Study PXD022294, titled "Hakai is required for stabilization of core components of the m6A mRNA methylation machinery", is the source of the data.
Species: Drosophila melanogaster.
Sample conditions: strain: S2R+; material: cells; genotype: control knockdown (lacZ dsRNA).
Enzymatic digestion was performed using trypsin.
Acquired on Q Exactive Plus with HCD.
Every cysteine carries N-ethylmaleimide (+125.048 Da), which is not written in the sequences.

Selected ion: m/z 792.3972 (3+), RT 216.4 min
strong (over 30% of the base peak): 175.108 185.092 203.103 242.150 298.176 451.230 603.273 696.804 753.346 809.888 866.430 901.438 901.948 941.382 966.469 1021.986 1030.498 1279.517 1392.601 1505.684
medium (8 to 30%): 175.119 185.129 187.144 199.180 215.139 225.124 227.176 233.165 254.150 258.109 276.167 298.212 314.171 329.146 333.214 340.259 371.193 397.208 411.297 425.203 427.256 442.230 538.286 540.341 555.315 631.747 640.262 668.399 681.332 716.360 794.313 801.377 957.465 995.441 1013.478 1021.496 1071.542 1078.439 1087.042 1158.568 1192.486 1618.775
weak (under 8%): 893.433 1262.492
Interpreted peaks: 175.119 (y1 +R), 451.230 (y3 +FE), 794.313 (y5 +CD), 941.382 (y6 +F), 1078.439 (y7 +H), 1192.486 (y8 +N), 1279.517 (y9 +S), 640.262 (y9++), 1392.601 (y10 +I), 696.804 (y10++), 1505.684 (y11 +L), 753.346 (y11++), 1618.775 (y12 +I), 809.888 (y12++), 866.430 (y13++ +L), 901.948 (y14++ +A), 966.469 (y15++ +E), 1030.498 (y16++ +Q), 1087.042 (y17++ +L), 203.103 (b2 +TT), 1262.492 (y9-NH3), 631.747 (y9-NH3++), 801.377 (y12-NH3++), 893.433 (y14-NH3++), 957.465 (y15-H2O++), 1021.496 (y16-H2O++), 1021.986 (y16-NH3++), 185.092 (b2-H2O), 298.176 (b3-H2O), 175.108 (a2), 185.129 (internal AL), 187.144 (internal TL-CO), 199.180 (internal LI-CO), 215.139 (internal TL), 227.176 (internal LI), 242.150 (internal LQ), 258.109 (internal QE), 298.212 (internal ALI), 314.171 (internal EAL), 329.146 (internal QEA), 340.259 (internal LIL), 371.193 (internal LQE), 411.297 (internal ALIL), 427.256 (internal EALI), 442.230 (internal LQEA)
Likeliest peptide: TTLQEALILISNHFCDFER (very strong, 99%)
Molecular formula: C106H163N27O33S
Precursor error: +3.0 ppm
Intensity explained: 83%
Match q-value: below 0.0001
From protein: RanBP21 (Ranbp21, Q9BP41)
Protein positions: 665-683
Species: Drosophila melanogaster
Precursor neutral mass: 2374.170 Da